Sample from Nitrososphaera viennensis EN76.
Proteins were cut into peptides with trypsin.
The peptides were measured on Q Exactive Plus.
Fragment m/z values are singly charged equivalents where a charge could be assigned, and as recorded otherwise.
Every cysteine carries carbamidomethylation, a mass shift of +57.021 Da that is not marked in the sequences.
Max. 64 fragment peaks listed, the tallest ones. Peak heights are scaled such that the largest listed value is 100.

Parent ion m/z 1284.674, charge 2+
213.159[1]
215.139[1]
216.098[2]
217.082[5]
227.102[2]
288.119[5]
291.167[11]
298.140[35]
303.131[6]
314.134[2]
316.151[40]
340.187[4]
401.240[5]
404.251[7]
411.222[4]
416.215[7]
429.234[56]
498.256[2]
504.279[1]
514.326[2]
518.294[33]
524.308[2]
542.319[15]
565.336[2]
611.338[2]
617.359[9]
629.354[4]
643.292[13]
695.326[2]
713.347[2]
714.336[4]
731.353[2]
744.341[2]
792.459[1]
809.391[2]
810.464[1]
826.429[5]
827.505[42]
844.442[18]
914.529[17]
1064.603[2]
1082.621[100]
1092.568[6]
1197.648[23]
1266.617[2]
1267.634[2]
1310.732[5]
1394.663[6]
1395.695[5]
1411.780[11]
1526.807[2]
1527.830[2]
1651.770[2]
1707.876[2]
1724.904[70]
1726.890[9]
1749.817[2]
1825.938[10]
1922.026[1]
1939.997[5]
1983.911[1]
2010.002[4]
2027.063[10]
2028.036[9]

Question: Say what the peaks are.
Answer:
ion	m/z
y3 +GSK	291.167
y4 +L	404.251
y5 +N	518.294
y6 +V	617.359
y8 +PL	827.505
y9 +S	914.529
y11 +PA	1082.621
y12 +D	1197.648
y13 +L	1310.732
y14 +T	1411.780
y15 +D	1526.807
y17 +PT	1724.904
y19 +NT	1939.997
b2 +DT	217.082
b3 +V	316.151
b4 +I	429.234
b5 +I	542.319
b6 +S	629.354
b8 +NT	844.442
y11-H2O	1064.603
y17-NH3	1707.876
y20-NH3	2010.002
b3-H2O	298.140
b4-H2O	411.222
b5-H2O	524.308
b6-H2O	611.338
b8-H2O	826.429
a4	401.240
a5	514.326
internal VI	213.159
internal TL	215.139
internal NT	216.098
internal SNT	303.131
internal PTD	314.134
internal ISNT	416.215
internal PASPLV	565.336
internal PTDTLD	643.292

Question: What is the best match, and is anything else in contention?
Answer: DTVIISNTPTDTLDPASPLVNLGSK
Match probability: 99%

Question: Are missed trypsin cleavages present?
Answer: Zero missed sites.

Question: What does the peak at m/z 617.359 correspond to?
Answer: m/z 617.359 represents y6, namely the last 6 residues (VNLGSK), charge 1+.